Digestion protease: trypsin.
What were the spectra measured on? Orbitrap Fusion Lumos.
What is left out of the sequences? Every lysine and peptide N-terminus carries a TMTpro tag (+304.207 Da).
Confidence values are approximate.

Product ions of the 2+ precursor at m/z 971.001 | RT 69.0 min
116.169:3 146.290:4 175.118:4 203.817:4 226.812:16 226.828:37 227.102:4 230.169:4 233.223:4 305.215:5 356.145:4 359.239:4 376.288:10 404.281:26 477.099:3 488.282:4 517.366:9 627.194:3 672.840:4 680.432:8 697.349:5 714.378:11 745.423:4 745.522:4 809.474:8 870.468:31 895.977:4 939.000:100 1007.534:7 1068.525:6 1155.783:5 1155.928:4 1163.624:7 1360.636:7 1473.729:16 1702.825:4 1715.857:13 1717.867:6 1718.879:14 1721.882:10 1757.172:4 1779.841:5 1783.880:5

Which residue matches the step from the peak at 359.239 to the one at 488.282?
The gap amounts to 129.043; the matching residue is glutamate (E) at residue mass 129.043.

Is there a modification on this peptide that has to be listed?
Yes, this peptide carries oxidation on M5.

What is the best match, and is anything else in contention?
VLYEM[Oxidation]DGVPEELAR (prob. 0.99)

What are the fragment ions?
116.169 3 none
146.290 4 none
175.118 4 y1
203.817 4 none
226.812 16 none
226.828 37 none
227.102 4 none
230.169 4 none
233.223 4 none
305.215 5 cleaved tag
356.145 4 int. PEE
359.239 4 y3
376.288 10 a1
404.281 26 b1
477.099 3 none
488.282 4 y4
517.366 9 b2
627.194 3 none
672.840 4 none
680.432 8 b3
697.349 5 y6-NH3
714.378 11 y6
745.423 4 none
745.522 4 none
809.474 8 b4
870.468 31 y8
895.977 4 none
939.000 100 p-CH4SO 2+
1007.534 7 b6-CH4SO
1068.525 6 y10-CH4SO
1155.783 5 none
1155.928 4 none
1163.624 7 b8-CH4SO
1360.636 7 y12-CH4SO
1473.729 16 y13-CH4SO
1702.825 4 none
1715.857 13 none
1717.867 6 none
1718.879 14 none
1721.882 10 none
1757.172 4 none
1779.841 5 none
1783.880 5 none

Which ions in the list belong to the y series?
y1, y3, y4, y6 and y8.

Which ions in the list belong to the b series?
b1, b2, b3 and b4.

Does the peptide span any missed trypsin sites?
No site was missed.

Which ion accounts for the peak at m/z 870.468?
m/z 870.468 = y8; the last 8 residues (GVPEELAR), charge 1+.